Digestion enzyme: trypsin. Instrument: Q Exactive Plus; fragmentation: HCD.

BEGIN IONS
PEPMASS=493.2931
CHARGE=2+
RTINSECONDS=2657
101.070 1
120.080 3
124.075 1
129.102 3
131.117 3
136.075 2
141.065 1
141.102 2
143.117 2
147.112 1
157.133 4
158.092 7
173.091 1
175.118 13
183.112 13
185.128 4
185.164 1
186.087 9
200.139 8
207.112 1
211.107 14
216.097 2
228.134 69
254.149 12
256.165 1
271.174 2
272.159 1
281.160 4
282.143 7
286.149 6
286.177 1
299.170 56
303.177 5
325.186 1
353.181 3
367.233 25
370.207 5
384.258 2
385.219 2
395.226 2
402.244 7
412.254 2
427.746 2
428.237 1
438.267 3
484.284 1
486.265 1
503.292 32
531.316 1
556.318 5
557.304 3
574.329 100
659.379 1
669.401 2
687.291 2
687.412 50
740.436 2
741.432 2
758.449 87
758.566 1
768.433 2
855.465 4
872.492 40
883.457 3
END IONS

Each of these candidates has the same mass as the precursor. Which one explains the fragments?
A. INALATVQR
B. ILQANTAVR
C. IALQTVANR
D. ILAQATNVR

A, sequence INALATVQR.

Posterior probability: 99%
Interpreted peaks: 101.070 is Q immonium | 157.133 is internal AL-CO | 158.092 is y1-NH3 | 173.091 is internal AT | 175.118 is y1 | 185.128 is internal AL | 186.087 is internal NA | 200.139 is a2 | 211.107 is b2-NH3 | 228.134 is b2 | 254.149 is internal ATV-H2O | 256.165 is internal ALA | 271.174 is a3 | 272.159 is internal ATV | 281.160 is b3-H2O | 282.143 is b3-NH3 | 286.149 is y2-NH3 | 286.177 is internal LAT | 299.170 is b3 | 303.177 is y2 | 370.207 is internal NALA | 384.258 is a4 | 385.219 is y3-NH3 | 395.226 is b4-NH3 | 402.244 is y3 | 412.254 is b4 | 427.746 is y8-H2O^2+ | 428.237 is y8-NH3^2+ | 484.284 is parent-H2O^2+ | 486.265 is y4-NH3 | 503.292 is y4 | 556.318 is y5-H2O | 557.304 is y5-NH3 | 574.329 is y5 | 669.401 is y6-H2O | 687.412 is y6 | 740.436 is y7-H2O | 758.449 is y7 | 855.465 is y8-NH3 | 872.492 is y8